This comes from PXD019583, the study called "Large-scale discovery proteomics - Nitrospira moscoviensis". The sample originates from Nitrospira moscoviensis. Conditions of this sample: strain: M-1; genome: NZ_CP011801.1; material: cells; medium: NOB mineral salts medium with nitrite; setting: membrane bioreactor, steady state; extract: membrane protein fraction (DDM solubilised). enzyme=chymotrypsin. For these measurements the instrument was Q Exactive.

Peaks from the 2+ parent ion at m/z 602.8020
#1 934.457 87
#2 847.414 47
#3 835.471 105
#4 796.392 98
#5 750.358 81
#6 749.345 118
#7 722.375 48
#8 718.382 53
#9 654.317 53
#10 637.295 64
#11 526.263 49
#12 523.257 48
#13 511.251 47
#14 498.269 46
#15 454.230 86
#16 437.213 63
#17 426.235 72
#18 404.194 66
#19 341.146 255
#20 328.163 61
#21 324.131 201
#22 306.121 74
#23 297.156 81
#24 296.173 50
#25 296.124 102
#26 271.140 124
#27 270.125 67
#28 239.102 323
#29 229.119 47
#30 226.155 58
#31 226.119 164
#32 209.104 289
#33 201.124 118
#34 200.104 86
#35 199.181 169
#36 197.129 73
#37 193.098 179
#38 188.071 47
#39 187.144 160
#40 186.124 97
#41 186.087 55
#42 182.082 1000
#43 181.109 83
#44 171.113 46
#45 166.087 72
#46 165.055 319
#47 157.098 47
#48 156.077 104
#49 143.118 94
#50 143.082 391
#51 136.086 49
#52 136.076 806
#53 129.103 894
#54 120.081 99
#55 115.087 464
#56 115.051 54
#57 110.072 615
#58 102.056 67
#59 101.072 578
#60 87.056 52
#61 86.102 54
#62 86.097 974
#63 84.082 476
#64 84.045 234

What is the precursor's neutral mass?
It comes to 1203.589 Da, via (m/z − 1.00728) × 2.

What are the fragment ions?
y1 = 182.082, y2 = 239.102, y3 = 296.124, y7 = 749.345, y9 = 934.457, b2 = 143.082, b3 = 271.140, b4 = 328.163, b8 = 796.392, y10-NH3 2+ = 523.257, a2 = 115.087, PQD internal = 341.146, PQDI internal = 454.230, PQDIG internal = 511.251, imm(Q-NH3) = 84.045, imm(K-NH3) = 84.082, imm(L/I) = 86.097, imm(Q) = 101.072, imm(Y) = 136.076

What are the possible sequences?
AAQGKPQDIGGY
Confidence: 99%

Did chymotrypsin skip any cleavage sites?
None.

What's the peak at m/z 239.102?
That's y2 at m/z 239.102, in other words the last 2 residues (GY), charge 1+.

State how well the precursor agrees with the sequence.
Calc. m/z 602.8015, error +0.9 ppm.

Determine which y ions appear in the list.
y1, y2, y3, y7 and y9.